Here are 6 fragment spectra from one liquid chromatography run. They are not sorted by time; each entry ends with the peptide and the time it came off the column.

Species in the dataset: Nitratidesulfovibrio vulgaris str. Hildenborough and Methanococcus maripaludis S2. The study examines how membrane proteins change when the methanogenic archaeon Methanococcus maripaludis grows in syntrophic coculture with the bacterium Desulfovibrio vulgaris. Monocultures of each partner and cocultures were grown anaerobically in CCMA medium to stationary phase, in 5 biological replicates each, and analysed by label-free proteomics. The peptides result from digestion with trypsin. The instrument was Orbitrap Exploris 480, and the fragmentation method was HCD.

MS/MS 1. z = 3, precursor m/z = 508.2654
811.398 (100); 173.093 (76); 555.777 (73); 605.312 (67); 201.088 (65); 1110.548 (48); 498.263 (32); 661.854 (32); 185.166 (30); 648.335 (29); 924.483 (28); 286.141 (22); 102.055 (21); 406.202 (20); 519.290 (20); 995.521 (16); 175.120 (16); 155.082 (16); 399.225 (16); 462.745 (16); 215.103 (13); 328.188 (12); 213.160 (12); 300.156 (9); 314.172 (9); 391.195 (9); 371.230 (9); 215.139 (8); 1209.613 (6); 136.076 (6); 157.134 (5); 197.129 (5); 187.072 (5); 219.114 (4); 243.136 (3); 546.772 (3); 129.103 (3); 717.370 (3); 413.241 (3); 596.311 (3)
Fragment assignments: y1 +R (175.120), y3 +TD (391.195), y4 +K (519.290), y5 +E (648.335), y6 +Y (811.398), y6++ (406.202), y7 +I (924.483), y7++ (462.745), y8 +A (995.521), y8++ (498.263), y9 +D (1110.548), y9++ (555.777), y10 +V (1209.613), y10++ (605.312), y11++ +I (661.854), b2 +AE (201.088), b3 +I (314.172), b4 +V (413.241), y9-H2O++ (546.772), y10-H2O++ (596.311), y12-H2O++ (717.370), a2 (173.093), internal-IV-CO (185.166), internal-DA (187.072), internal-IV (213.160), internal-VD (215.103), internal-EI-CO (215.139), internal-EI (243.136), internal-VDA (286.141), internal-DAI (300.156), internal-IVD (328.188), internal-IVDA (399.225), Imm-E (102.055), Imm-Y (136.076)
Possible identities:
1. AEIVDAIYEKTDR (confidence 0.99)
Elution time: 24.3 minutes

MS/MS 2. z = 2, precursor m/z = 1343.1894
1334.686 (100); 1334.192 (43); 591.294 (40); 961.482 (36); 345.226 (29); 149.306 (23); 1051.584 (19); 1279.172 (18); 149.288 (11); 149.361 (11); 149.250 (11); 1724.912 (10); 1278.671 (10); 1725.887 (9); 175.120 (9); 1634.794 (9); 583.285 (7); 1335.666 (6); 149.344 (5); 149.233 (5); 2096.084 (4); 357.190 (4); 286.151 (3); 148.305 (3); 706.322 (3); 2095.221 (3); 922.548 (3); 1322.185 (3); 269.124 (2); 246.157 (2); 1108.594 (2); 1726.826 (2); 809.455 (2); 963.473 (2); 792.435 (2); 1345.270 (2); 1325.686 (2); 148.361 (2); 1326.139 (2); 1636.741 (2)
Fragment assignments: y1 +R (175.120), y2 +A (246.157), y3 +V (345.226), y5 +MD (591.294), y6 +D (706.322), y9 +AAI (961.482), y15 (1634.794), y23++ (1278.671), b2 +ER (286.151), b3 +A (357.190), b5 +PE (583.285), b7 +LL (809.455), b8 +L (922.548), b9 +E (1051.584), b2-NH3 (269.124), b7-NH3 (792.435), p-H2O++ (1334.192), p-NH3++ (1334.686), y23++ M+1 (1279.172)
Possible identities:
1. ERAPELLLEGPLQYDAAIDMDVAR (confidence 0.99)
Elution time: 41.7 minutes

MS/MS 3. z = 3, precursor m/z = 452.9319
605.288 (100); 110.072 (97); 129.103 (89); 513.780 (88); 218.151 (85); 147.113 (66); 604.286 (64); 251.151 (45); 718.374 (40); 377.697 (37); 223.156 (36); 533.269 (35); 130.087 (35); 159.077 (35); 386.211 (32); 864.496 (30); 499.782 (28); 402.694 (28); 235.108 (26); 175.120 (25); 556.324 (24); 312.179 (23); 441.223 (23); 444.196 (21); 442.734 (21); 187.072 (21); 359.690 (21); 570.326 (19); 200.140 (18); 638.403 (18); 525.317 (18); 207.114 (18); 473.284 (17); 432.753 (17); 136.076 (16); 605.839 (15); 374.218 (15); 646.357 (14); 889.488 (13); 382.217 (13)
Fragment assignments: y1 +K (147.113), y2 +A (218.151), y5 +GHL (525.317), y6 +I (638.403), y8 +PE (864.496), y8++ (432.753), b2 +HL (251.151), b8 (889.488), b9++ +H (513.780), b10++ +L (570.326), b11++ +A (605.839), y1-H2O (129.103), y1-NH3 (130.087), y2-H2O (200.140), a2 (223.156), Imm-H (110.072)
Possible identities:
1. HLNKPEIGHLAK (confidence 0.99)
Elution time: 10.1 minutes

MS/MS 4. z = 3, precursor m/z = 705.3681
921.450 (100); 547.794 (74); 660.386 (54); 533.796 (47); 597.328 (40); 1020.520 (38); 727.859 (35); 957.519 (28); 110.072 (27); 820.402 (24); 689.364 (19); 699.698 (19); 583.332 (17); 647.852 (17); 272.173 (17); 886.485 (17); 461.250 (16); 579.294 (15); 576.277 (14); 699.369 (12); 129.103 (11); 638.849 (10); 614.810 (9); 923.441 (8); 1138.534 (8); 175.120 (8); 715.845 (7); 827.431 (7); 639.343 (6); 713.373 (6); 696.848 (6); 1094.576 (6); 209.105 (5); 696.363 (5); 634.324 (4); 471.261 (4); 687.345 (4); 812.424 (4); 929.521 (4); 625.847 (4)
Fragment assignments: y1 +R (175.120), y4 +QAS (461.250), y5 +D (576.277), y6 +I (689.364), y7 +M (820.402), y8 +T (921.450), y9 +V (1020.520), y10++ +H (579.294), y11++ +A (614.810), y13++ +PE (727.859), b5 (660.386), b7 +PE (886.485), b8 +A (957.519), b9 +H (1094.576), b9++ (547.794), b10++ +V (597.328), b11++ +T (647.852), b12++ +M (713.373), b14++ +ID (827.431), b11-H2O++ (638.849), b11-NH3++ (639.343), a8 (929.521), p-H2O+++ (699.369), p-NH3+++ (699.698), internal-AH (209.105), Imm-H (110.072)
Possible identities:
1. FKRLDPEAHVTMIDQASR (confidence 0.99)
Elution time: 19.2 minutes

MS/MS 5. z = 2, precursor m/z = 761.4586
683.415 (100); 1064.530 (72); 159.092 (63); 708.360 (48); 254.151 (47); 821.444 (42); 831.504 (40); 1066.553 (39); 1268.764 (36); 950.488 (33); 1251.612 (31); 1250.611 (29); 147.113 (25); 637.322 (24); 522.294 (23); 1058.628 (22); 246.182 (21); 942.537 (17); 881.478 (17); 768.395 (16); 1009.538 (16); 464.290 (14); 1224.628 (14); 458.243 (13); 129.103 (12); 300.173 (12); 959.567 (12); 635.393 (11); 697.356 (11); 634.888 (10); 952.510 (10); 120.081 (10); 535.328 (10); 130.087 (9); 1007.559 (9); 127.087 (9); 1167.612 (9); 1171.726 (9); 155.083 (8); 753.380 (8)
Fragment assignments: y1 +K (147.113), y2 +V (246.182), y7 (831.504), y8 +Q (959.567), y9 +V (1058.628), y10 +I (1171.726), y11 +P (1268.764), y11++ (634.888), y12++ +P (683.415), b3 +VGP (254.151), b5 +PI (464.290), y1-NH3 (130.087), y8-NH3 (942.537), a2 (129.103), internal-PPIVQ (535.328), Imm-F (120.081), y11++ M+1 (635.393)
Possible identities:
1. VGPPIVQPFIDLVK (confidence 0.99)
Probable second peptide in the scan: GTLWNELADFEVK, 2+, precursor 761.39. Ions: b4 (458.243), y4 (522.294), y5 (637.322), y6 (708.360), y7 (821.444), y8 (950.488), y9 (1064.530), y10 (1250.611)
Elution time: 44.8 minutes

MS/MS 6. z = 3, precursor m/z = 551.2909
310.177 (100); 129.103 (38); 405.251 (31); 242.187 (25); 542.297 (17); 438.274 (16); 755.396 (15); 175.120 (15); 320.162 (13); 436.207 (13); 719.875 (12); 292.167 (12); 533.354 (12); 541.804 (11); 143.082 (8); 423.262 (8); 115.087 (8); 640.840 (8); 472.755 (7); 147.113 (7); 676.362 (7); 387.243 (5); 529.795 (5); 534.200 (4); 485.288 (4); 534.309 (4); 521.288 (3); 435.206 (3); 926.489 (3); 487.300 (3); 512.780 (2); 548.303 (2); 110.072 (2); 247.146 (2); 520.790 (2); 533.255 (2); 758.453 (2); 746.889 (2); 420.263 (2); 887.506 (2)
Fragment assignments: y1 +R (175.120), y7 (758.453), y8 +E (887.506), y9++ +H (512.780), y10++ +A (548.303), y12++ +GQ (640.840), y13++ +A (676.362), y14++ +S (719.875), y15++ +A (755.396), b2 +AA (143.082), y15-NH3++ (746.889), a2 (115.087), Imm-H (110.072)
Possible identities:
1. AAASAGQAHETGTKPVR (confidence 0.99)
Elution time: 7.0 minutes